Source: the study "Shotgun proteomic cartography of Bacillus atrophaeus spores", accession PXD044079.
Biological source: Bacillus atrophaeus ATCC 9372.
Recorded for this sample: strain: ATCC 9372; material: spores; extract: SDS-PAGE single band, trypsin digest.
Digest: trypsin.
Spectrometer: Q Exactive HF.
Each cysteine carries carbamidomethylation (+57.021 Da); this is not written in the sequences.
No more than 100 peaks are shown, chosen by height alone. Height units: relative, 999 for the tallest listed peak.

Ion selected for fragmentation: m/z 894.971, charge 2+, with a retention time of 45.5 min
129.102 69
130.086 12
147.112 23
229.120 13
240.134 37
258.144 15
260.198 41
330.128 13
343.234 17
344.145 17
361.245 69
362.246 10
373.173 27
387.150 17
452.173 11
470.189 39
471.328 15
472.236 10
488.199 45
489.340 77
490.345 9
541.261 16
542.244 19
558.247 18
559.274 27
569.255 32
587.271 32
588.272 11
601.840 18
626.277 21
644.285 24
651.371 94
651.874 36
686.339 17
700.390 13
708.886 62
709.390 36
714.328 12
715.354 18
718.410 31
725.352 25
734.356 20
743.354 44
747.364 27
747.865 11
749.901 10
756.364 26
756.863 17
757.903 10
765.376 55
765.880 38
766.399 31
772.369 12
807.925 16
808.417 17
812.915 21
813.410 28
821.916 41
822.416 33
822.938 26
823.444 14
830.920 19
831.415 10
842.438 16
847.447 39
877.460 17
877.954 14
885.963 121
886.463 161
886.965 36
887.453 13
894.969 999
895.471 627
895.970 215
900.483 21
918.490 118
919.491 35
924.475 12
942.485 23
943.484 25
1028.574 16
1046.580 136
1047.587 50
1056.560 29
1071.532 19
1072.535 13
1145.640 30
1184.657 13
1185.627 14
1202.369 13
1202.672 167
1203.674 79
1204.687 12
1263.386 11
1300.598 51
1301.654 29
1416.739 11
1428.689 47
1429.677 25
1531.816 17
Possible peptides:
  GSLDDVGVKAENDKTLK - 0.99
Elemental formula: C75H129N21O29
Calculated mass: 1787.9265 Da
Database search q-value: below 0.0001
Neutral mass: 1787.927 Da
Order taken from the database: G1-S2, N12-D13
Interpreted peaks: 894.969 p^2, 895.471 p^2 iso1, 895.970 p^2 iso2, 1202.672 y11, 886.463 p-NH3^2, 1046.580 y9, 885.963 p-H2O^2, 918.490 y8, 651.371 y12^2, 1203.674 y11 iso1, 489.340 y4, 361.245 y3, 129.102 y1-H2O, 708.886 y13^2, 765.376 b15^2, 1300.598 b13, 1047.587 y9 iso1, 1428.689 b14, 488.199 b5, 743.354 b8, 821.916 b16^2, 260.198 y2, 470.189 b5-H2O, 847.447 y7, 765.880 b15^2 iso1, 240.134 b3-H2O, 886.965 p-NH3^2 iso1, 651.874 y12^2 iso1, 709.390 y13^2 iso1, 919.491 y8 iso1, 822.416 b16^2 iso1, 569.255 b6-H2O, 587.271 b6, 766.399 y14^2, 718.410 y6, 1145.640 y10, 813.410 b16-NH3^2, 559.274 a6, 373.173 b4, 756.364 b15-H2O^2, 822.938 y15^2, 725.352 b8-H2O, 943.484 b10 iso1, 644.285 b7, 942.485 b10, 147.112 y1, 812.915 b16-H2O^2, 900.483 y8-H2O, 626.277 b7-H2O, 1071.532 b11, 601.840 y11^2, 756.863 b15-H2O^2 iso1, 344.145 internal LDD, 343.234 y3-H2O, 387.150 internal DDVG, 1531.816 y14, 1028.574 y9-H2O, 258.144 b3, 471.328 y4-H2O, 1185.627 y11-NH3, 823.444 y15^2 iso1, 229.120 internal LD, 700.390 y6-H2O, 1184.657 y11-H2O, 330.128 internal DDV, 1072.535 b11 iso1, 924.475 b10-H2O, 1204.687 y11 iso2, 130.086 y1-NH3, 588.272 b6 iso1, 362.246 y3 iso1, 490.345 y4 iso1